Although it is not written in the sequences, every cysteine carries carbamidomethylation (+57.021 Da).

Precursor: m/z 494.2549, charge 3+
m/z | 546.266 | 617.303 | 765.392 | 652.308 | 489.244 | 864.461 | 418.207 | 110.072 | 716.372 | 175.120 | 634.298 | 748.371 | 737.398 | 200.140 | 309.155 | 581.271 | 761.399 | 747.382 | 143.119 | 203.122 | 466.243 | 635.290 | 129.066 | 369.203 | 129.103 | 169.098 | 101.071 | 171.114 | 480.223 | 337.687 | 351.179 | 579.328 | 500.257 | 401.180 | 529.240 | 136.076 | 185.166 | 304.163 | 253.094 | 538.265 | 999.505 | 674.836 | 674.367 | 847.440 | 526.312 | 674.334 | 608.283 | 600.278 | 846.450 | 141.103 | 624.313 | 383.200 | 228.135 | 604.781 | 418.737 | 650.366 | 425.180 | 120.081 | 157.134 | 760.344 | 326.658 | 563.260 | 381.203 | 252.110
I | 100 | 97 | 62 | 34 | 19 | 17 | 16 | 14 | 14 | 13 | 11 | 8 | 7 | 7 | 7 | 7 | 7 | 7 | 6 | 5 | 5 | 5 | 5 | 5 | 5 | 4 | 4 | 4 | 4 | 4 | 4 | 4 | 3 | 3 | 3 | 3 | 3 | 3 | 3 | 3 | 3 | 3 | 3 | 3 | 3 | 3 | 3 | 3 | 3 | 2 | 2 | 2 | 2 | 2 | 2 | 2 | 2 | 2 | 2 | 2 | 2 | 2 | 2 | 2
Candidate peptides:
1) NLDHTALVAGANER, 0.99
Modifications: none
Chemical formula: C61H101N21O22
Error: -0.1 ppm
Explained intensity: 83%
Backbone bonds with an ion: 11 of 13
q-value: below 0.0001
Residues the ladder does not order: N1-L2, D3-H4
Explained peaks: 546.266 y5, 617.303 y6, 765.392 b7, 652.308 b6, 489.244 y4, 864.461 b8, 418.207 y3, 110.072 immonium H, 716.372 y7, 175.120 y1, 634.298 b6-18, 748.371 b7-17, 737.398 a7, 200.140 a2, 309.155 y6^2+, 581.271 b5, 747.382 b7-18, 143.119 internal-VA-28, 129.066 internal-AG, 101.071 internal-AG-28, 171.114 internal-VA, 480.223 b4, 401.180 y3-17, 529.240 y5-17, 304.163 y2, 253.094 internal-DH, 847.440 b8-17, 600.278 y6-17, 846.450 b8-18, 624.313 a6, 383.200 b7^2+, 228.135 b2, 425.180 internal-DHTA, 326.658 b6^2+, 563.260 b5-18

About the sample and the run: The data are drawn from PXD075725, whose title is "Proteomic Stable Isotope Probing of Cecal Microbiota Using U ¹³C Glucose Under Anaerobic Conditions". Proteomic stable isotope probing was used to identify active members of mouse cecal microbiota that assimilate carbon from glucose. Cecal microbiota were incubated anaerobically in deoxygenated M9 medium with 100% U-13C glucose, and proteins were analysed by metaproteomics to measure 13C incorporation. Recorded for this sample: organism: mouse cecal microbiota; treatment: 100% U-13C glucose labelling; medium: deoxygenated M9 medium with 0.3 g/L sodium thioglycolate; setting: anaerobic incubation. The sample was digested using trypsin. The instrument was Orbitrap Fusion Lumos, and the fragmentation method was HCD.